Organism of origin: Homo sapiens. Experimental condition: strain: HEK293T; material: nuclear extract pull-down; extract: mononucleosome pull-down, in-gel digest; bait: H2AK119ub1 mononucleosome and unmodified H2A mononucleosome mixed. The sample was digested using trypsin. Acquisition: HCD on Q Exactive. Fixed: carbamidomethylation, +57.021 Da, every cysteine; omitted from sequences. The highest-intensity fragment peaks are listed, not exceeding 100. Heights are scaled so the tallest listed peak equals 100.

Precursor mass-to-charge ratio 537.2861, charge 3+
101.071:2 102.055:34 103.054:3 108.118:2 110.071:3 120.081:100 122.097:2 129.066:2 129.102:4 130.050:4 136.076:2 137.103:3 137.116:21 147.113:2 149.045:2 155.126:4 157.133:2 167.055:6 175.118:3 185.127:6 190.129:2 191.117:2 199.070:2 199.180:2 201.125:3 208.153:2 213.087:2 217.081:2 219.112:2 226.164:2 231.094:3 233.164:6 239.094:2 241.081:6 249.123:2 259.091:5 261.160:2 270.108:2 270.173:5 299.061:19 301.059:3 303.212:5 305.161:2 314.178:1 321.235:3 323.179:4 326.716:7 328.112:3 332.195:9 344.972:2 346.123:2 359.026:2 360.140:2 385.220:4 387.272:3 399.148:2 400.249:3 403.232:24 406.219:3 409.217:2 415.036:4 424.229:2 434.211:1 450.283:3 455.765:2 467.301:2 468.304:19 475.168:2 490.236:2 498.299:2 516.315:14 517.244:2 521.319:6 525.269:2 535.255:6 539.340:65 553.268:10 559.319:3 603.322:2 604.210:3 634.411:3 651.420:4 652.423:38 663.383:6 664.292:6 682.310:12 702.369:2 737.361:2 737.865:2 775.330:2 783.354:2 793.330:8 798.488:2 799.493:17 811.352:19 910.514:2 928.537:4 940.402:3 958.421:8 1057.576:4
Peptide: K(+8.01)ADTEEEFLAFR(+10.01)K(+8.01)
Estimated confidence: 0.99
Modifications: a heavy SILAC label on K1, a heavy SILAC label on R12 and a heavy SILAC label on K13
Calculated mass: 1608.8358 Da
Mass error: +0.4 ppm
Backbone bonds with an ion: 12 of 12
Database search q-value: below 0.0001
Protein: Proliferation marker protein Ki-67 (MKI67, P46013)
Position in protein: 1761-1773
Observed mass: 1608.836 Da
Stretches of unproven order: none
Annotation: 120.081: immonium F | 539.340: y4 | 652.423: y5 | 102.055: immonium E | 137.116: y1-H2O | 811.352: b7 | 468.304: y3 | 799.493: y6 | 682.310: b6 | 553.268: b5 | 332.195: internal FLA | 958.421: b8 | 326.716: y5^2+ | 241.081: internal EE-H2O | 535.255: b5-H2O | 185.127: internal LA | 233.164: internal FL-CO | 259.091: internal EE | 270.173: y4^2+ | 928.537: y7 | 323.179: b3 | 155.126: y1 | 385.220: internal AFR(+10.01) | 1057.576: y8 | 406.219: b4-H2O | 321.235: y2 | 940.402: b8-H2O | 400.249: y6^2+ | 328.112: internal DTE-H2O | 346.123: internal DTE | 199.070: internal DT-H2O | 475.168: internal DTEE | 360.140: internal TEE | 737.865: y12^2+ 13C | 219.112: internal AF | 737.361: y12^2+ | 783.354: a7 | 217.081: internal DT | 157.133: internal LA-CO | 191.117: internal AF-CO | 261.160: internal FL | 424.229: b4 | 208.153: b2 | 455.765: y7-H2O^2+